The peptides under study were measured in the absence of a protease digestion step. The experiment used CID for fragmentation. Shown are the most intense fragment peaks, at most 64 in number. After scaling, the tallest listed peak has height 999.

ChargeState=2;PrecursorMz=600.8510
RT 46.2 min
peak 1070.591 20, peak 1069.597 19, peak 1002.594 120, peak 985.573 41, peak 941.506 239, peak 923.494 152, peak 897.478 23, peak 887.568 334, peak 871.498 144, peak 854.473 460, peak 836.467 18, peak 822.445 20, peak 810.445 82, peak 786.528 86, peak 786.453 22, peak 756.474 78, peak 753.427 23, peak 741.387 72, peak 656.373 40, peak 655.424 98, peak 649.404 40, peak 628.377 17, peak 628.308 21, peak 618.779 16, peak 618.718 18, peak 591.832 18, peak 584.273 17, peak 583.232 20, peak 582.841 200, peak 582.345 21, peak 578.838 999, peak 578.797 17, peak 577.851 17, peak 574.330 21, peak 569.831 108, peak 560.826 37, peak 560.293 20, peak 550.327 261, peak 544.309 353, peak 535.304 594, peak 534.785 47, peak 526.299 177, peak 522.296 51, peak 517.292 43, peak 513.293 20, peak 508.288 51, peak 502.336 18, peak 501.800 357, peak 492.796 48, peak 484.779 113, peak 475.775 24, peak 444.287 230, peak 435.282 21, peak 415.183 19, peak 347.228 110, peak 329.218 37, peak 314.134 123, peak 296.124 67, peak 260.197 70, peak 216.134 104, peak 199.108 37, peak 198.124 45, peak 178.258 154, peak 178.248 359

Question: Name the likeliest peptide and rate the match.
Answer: TPDTGRILSKL
Estimated probability: 0.99
Next best: n/a

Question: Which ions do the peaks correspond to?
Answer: 198.124: internal SK-H2O; 199.108: b2+; 216.134: internal SK; 260.197: y2+; 296.124: b3-H2O+; 314.134: b3+; 329.218: y3-H2O+; 347.228: y3+; 415.183: b4+; 435.282: y8-H2O++; 444.287: y8++; 492.796: y9-H2O++; 501.800: y9++; 526.299: b10-H2O++; 535.304: b10++; 550.327: y10++; 628.308: b6+; 741.387: b7+; 836.467: b8-H2O+; 854.473: b8+; 887.568: y8+; 923.494: b9-H2O+; 941.506: b9+; 985.573: y9-NH3+; 1002.594: y9+; 1069.597: b10+; 1070.591: b10+ 13C